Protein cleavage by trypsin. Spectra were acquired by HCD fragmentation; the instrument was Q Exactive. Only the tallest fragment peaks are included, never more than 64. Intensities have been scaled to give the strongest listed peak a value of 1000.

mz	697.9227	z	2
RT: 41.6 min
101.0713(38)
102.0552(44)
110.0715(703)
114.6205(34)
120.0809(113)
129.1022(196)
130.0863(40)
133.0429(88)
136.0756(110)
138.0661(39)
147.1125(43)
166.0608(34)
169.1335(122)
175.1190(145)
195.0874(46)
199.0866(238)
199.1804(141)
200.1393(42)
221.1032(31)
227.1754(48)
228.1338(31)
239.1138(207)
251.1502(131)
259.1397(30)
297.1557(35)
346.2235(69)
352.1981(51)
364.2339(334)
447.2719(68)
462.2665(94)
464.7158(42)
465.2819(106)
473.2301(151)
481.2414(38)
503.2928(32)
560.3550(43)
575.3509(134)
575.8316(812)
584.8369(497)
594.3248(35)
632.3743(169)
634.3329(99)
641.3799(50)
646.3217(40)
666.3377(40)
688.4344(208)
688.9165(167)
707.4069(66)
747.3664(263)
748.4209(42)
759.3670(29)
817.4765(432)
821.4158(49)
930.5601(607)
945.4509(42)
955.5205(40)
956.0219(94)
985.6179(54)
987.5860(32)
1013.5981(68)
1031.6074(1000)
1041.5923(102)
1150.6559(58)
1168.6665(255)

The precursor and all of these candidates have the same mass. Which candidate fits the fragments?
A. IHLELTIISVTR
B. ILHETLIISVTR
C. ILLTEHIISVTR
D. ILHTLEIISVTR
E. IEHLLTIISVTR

Answer: D (ILHTLEIISVTR).

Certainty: 0.99
Explained peaks: 175.1190 y1 | 462.2665 y4 | 575.3509 y5 | 688.4344 y6 | 817.4765 y7 | 930.5601 y8 | 1031.6074 y9 | 1168.6665 y10 | 584.8369 y10(2+) | 641.3799 y11(2+) | 227.1754 b2 | 364.2339 b3 | 465.2819 b4 | 707.4069 b6 | 259.1397 y2-17 | 1013.5981 y9-18 | 1150.6559 y10-18 | 575.8316 y10-18(2+) | 632.3743 y11-18(2+) | 346.2235 b3-18 | 447.2719 b4-18 | 560.3550 b5-18 | 199.1804 a2 | 688.9165 prec-18(2+) | 221.1032 int. HT-18 | 239.1138 int. HT | 251.1502 int. LH | 352.1981 int. LHT | 481.2414 int. HTLE | 102.0552 imm(E) | 110.0715 imm(H)